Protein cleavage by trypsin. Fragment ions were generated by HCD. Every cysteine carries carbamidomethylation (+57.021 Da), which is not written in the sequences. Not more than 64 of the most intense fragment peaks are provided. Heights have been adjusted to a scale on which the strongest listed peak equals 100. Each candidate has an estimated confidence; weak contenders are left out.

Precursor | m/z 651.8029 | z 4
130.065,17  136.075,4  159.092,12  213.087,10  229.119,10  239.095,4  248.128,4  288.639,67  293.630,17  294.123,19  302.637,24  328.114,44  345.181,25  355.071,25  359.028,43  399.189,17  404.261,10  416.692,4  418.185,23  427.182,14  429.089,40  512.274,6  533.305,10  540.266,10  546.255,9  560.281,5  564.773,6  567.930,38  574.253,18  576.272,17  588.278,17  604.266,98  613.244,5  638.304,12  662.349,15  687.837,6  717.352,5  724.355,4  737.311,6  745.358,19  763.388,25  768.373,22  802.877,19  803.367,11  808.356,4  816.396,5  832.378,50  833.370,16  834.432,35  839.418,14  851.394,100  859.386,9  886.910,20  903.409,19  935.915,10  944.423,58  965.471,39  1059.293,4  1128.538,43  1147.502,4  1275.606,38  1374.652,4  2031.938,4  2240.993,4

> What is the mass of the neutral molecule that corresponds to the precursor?
Taking the proton mass 1.00728 off the m/z and then multiplying by 4 gives 2603.182 Da.

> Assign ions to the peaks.
y3 +TRK: 404.261
y4 +E: 533.305
y5 +E: 662.349
y6 +T: 763.388
y7 +A: 834.432
y8 +M: 965.471
y9 +Y: 1128.538
y9(2+): 564.773
y10 +F: 1275.606
y10(2+): 638.304
y11(2+) +V: 687.837
y12(2+) +D: 745.358
y13(2+) +D: 802.877
y14(2+) +P: 851.394
y14(3+): 567.930
y15(2+) +A: 886.910
y16(2+) +D: 944.423
b3 +RM(+15.99)N: 418.185
b4 +W: 604.266
b4(2+): 302.637
b5 +I: 717.352
b6 +D: 832.378
b6(2+): 416.692
b7 +A: 903.409
y16-NH3(2+): 935.915
b4-CH4SO: 540.266
b4-H2O(2+): 293.630
b4-NH3(2+): 294.123
b7-CH4SO: 839.418
a4: 576.272
internal-PD: 213.087
internal-ID: 229.119
internal-PDD: 328.114
internal-PDDV: 427.182
internal-PDDVF: 574.253
internal-PDDVFY: 737.311
imm(Y): 136.075
imm(W): 159.092

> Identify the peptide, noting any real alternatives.
RM(+15.99)NWIDAPDDVFYMATEETRK
How sure: 99%